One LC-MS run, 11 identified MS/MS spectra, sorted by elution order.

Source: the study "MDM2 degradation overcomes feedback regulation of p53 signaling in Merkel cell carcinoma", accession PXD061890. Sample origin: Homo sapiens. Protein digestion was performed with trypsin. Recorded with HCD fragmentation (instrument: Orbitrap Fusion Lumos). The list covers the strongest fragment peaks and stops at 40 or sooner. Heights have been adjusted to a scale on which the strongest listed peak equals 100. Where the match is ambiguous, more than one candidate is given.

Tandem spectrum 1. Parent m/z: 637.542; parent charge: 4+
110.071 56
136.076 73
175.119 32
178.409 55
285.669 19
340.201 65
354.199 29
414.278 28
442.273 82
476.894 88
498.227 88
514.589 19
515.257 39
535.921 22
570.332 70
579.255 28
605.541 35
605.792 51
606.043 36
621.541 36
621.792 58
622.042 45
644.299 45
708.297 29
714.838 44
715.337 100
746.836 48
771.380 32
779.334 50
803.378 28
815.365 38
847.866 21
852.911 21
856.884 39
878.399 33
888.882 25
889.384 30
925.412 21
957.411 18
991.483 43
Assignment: [+304.2071]-HQHM[+15.9949]HDRDDLYAEQM[+15.9949]ER
Conf.: 99%
Matched intensity: 63%
Protein match: FACT complex subunit SPT16 (SUPT16H, Q9Y5B9)
Peak assignments: H immonium (110.071) | Y immonium (136.076) | y1 (175.119) | b2^2+ (285.669) | b3^2+ (354.199) | a1 (414.278) | b1 (442.273) | b9^3+ (498.227) | y4-CH4SO (515.257) | b10^3+ (535.921) | b2 (570.332) | y4 (579.255) | p-CH4SO^4+ (621.541) | p-CH4SO^4+ isotope (621.792) | p-CH4SO^4+ 2nd isotope (622.042) | y5-CH4SO (644.299) | y5 (708.297) | y6-CH4SO (715.337) | b9^2+ (746.836) | y6 (779.334) | b10^2+ (803.378) | y7-CH4SO (878.399) | b5 (991.483)

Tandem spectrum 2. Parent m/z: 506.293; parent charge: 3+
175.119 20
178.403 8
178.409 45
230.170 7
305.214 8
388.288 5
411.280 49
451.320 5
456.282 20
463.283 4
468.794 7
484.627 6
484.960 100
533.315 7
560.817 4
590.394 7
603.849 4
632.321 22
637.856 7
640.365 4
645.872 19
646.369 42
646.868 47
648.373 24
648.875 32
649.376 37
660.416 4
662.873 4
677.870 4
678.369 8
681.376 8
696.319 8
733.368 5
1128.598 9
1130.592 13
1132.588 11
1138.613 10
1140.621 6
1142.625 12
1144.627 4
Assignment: [+304.2071]-M[+15.9949]EDTLK[+304.2071]R
Conf.: 98%
Matched intensity: 37%
Protein match: Glycine--tRNA ligase (GARS1, P41250)
Peak assignments: y1 (175.119) | intact tag (305.214) | y4^2+ (411.280) | y5^2+ (468.794) | p-CH4SO^3+ (484.960) | y6^2+ (533.315) | y2-NH3 (590.394) | b3-CH4SO (632.321) | b6-H2O^2+ (662.873) | b3 (696.319) | b4-CH4SO (733.368)

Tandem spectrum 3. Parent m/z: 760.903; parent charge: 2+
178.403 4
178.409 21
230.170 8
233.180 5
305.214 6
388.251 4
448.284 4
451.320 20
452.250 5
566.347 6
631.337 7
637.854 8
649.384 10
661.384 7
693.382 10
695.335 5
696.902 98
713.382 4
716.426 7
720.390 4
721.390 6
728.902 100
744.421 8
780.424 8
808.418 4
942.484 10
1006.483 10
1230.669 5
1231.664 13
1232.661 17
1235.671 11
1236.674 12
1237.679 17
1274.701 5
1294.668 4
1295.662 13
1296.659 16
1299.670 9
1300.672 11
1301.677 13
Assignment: [+304.2071]-M[+15.9949]NEIM[+15.9949]DK[+304.2071]
Conf.: 90%
Matched intensity: 36%
Protein match: BRCA2 and CDKN1A-interacting protein (BCCIP, Q9P287)
Peak assignments: intact tag (305.214) | y1 (451.320) | b1 (452.250) | y2 (566.347) | b3-CH4SO (631.337) | y3-CH4SO (649.384) | b3 (695.335) | y3 (713.382) | p-CH4SO^2+ (728.902) | b4-CH4SO (744.421) | a4 (780.424) | b4 (808.418) | b6-CH4SO (1006.483)

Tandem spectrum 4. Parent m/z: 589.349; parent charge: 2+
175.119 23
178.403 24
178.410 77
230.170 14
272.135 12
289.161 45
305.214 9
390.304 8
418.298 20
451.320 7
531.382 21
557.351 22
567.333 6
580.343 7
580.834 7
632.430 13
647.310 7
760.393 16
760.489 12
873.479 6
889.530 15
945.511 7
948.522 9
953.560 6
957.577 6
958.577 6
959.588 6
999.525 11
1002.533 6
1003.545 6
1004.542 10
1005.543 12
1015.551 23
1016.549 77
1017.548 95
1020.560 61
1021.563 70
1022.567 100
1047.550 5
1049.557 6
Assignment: [+304.2071]-LLTQENR
Conf.: 99%
Matched intensity: 24%
Protein match: Glycogen debranching enzyme (AGL, P35573)
Peak assignments: y1 (175.119) | y2-NH3 (272.135) | y2 (289.161) | intact tag (305.214) | a1 (390.304) | b1 (418.298) | b2 (531.382) | p-H2O^2+ (580.343) | p-NH3^2+ (580.834) | b3 (632.430) | y5 (647.310) | y6 (760.393) | b4 (760.489) | b5 (889.530)

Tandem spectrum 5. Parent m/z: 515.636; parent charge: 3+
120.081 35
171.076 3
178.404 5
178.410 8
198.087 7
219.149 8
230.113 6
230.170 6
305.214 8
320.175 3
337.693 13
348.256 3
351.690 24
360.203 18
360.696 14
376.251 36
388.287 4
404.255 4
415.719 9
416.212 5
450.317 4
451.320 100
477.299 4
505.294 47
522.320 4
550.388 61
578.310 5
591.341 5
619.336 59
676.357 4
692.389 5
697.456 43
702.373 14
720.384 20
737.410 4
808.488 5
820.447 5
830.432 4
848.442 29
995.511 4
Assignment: [+304.2071]-AENTQFVK[+304.2071]
Conf.: 99%
Matched intensity: 77%
Protein match: Heme oxygenase 2 (HMOX2, P30519)
Peak assignments: F immonium (120.081) | internal-TQ (230.113) | intact tag (305.214) | a1 (348.256) | b1 (376.251) | y1 (451.320) | a2 (477.299) | b2 (505.294) | y2 (550.388) | a3 (591.341) | b3 (619.336) | a4 (692.389) | y3 (697.456) | b4-H2O (702.373) | b4 (720.384) | y4-NH3 (808.488) | a5 (820.447) | b5-H2O (830.432) | b5 (848.442) | b6 (995.511)

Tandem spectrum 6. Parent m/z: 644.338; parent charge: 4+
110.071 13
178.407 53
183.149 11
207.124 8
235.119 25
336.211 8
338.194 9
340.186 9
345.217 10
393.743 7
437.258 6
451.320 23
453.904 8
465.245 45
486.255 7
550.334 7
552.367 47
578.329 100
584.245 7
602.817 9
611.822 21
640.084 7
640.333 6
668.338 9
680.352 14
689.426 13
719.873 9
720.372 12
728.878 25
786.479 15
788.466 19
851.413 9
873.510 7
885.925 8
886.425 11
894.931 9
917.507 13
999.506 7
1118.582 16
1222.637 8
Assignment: [+304.2071]-C[+57.0215]LPIESNPHSFDSPHTK[+304.2071]
Conf.: 99%
Matched intensity: 88%
Protein match: Activating signal cointegrator 1 complex subunit 3 (ASCC3, Q8N3C0)
Peak assignments: H immonium (110.071) | internal-PH-CO (207.124) | internal-PH (235.119) | y3-H2O^2+ (336.211) | internal-PIE (340.186) | y3^2+ (345.217) | y4^2+ (393.743) | y5^2+ (437.258) | y1 (451.320) | y9^3+ (453.904) | b1 (465.245) | y10^3+ (486.255) | a2 (550.334) | y2 (552.367) | b2 (578.329) | internal-PHSFD (584.245) | y8-H2O^2+ (602.817) | y8^2+ (611.822) | p-NH3^4+ (640.084) | p-NH3^4+ isotope (640.333) | b9-NH3^2+ (668.338) | y9^2+ (680.352) | y3 (689.426) | y10-H2O^2+ (719.873) | b10^2+ (720.372) | y10^2+ (728.878) | y4 (786.479) | b4 (788.466) | b12^2+ (851.413) | y5 (873.510) | b13-H2O^2+ (885.925) | b13-NH3^2+ (886.425) | b13^2+ (894.931) | b5 (917.507) | b7 (1118.582) | y8 (1222.637)

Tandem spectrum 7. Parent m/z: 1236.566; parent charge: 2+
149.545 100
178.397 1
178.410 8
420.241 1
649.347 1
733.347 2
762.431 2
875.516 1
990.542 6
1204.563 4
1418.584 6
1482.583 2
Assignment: [+304.2071]-DASALLDPM[+15.9949]EC[+57.0215]TDTAEEQR
Conf.: 90%
Matched intensity: 19%
Protein match: Mini-chromosome maintenance complex-binding protein (MCMBP, Q9BTE3)
Peak assignments: b1 (420.241) | b4 (649.347) | y6 (733.347) | b5 (762.431) | b6 (875.516) | b7 (990.542) | p-CH4SO^2+ (1204.563) | y12-CH4SO (1418.584) | y12 (1482.583)

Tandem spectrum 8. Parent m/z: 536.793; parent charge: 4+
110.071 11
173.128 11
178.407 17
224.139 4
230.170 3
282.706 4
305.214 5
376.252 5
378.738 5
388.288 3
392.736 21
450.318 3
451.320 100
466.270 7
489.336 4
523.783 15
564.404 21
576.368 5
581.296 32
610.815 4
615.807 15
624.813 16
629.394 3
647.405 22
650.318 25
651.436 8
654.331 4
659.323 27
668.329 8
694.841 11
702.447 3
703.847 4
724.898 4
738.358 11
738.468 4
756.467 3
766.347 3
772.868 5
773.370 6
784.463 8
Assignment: [+304.2071]-AISAHFDDSSASSLK[+304.2071]
Conf.: 99%
Matched intensity: 79%
Protein match: Core histone macro-H2A.2 (MACROH2A2, Q9P0M6)
Peak assignments: H immonium (110.071) | y2^2+ (282.706) | intact tag (305.214) | b1 (376.252) | b5^2+ (392.736) | y1 (451.320) | b6^2+ (466.270) | b2 (489.336) | b7^2+ (523.783) | y2 (564.404) | b3 (576.368) | b8^2+ (581.296) | b9-H2O^2+ (615.807) | b9^2+ (624.813) | b4-H2O (629.394) | b4 (647.405) | y3 (651.436) | b10-H2O^2+ (659.323) | b10^2+ (668.329) | b11-H2O^2+ (694.841) | b11^2+ (703.847) | b12-H2O^2+ (738.358) | y4 (738.468) | a5 (756.467) | b5 (784.463)

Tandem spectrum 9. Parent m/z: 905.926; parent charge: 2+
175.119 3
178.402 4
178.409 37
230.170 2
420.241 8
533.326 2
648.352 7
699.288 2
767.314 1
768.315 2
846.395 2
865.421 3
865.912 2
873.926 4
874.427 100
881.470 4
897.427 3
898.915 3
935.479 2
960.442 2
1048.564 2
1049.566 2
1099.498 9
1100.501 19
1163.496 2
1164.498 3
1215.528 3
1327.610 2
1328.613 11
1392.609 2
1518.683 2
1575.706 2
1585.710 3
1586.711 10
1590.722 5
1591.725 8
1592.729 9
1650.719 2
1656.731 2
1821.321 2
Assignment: [+304.2071]-DLDGM[+15.9949]FIYNC[+57.0215]SR
Conf.: 90%
Matched intensity: 15%
Protein match: ATPase MORC2 (MORC2, Q9Y6X9)
Peak assignments: y1 (175.119) | b1 (420.241) | b2 (533.326) | b3 (648.352) | y5 (699.288) | p-CH4SO^2+ (873.926) | b6-CH4SO (935.479) | b7-CH4SO (1048.564) | b7-CH4SO isotope (1049.566) | y9-CH4SO (1099.498) | y9 (1163.496) | y11-CH4SO (1327.610)

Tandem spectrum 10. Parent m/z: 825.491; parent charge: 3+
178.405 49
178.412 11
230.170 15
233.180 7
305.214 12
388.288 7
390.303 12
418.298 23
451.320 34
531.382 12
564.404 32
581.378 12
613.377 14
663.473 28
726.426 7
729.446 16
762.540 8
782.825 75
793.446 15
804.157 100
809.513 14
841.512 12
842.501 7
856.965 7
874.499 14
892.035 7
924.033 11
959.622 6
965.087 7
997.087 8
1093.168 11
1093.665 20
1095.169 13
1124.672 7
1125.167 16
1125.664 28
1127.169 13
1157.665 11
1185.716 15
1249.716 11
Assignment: [+304.2071]-ILM[+15.9949]DK[+304.2071]PEM[+15.9949]NVVLK[+304.2071]
Conf.: 99%
Matched intensity: 52%
Protein match: Puromycin-sensitive aminopeptidase (NPEPPS, P55786)
Peak assignments: intact tag (305.214) | a1 (390.303) | b1 (418.298) | y1 (451.320) | b2 (531.382) | y2 (564.404) | b5^2+ (613.377) | y3 (663.473) | b7^2+ (726.426) | b4-CH4SO (729.446) | y4 (762.540) | b4 (793.446) | p-CH4SO^3+ (804.157) | y9-CH4SO^2+ (809.513) | y9^2+ (841.512) | b9^2+ (856.965) | y6-CH4SO (959.622) | y8-CH4SO (1185.716) | y8 (1249.716)

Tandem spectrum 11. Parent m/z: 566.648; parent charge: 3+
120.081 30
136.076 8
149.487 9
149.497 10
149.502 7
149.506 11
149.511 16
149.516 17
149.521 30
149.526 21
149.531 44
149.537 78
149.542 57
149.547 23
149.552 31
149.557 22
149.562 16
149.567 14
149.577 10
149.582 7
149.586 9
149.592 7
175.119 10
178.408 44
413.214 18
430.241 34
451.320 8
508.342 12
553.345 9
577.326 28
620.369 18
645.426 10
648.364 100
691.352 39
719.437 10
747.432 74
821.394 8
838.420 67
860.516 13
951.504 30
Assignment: [+304.2071]-GASGAVIFNFPGTR
Conf.: 99%
Matched intensity: 47%
Protein match: E3 ubiquitin-protein ligase RNF128 (RNF128, Q8TEB7)
Peak assignments: F immonium (120.081) | y1 (175.119) | y4-NH3 (413.214) | y4 (430.241) | b4 (577.326) | a5 (620.369) | b5 (648.364) | y6 (691.352) | a6 (719.437) | b6 (747.432) | y7-NH3 (821.394) | y7 (838.420) | b7 (860.516) | y8 (951.504)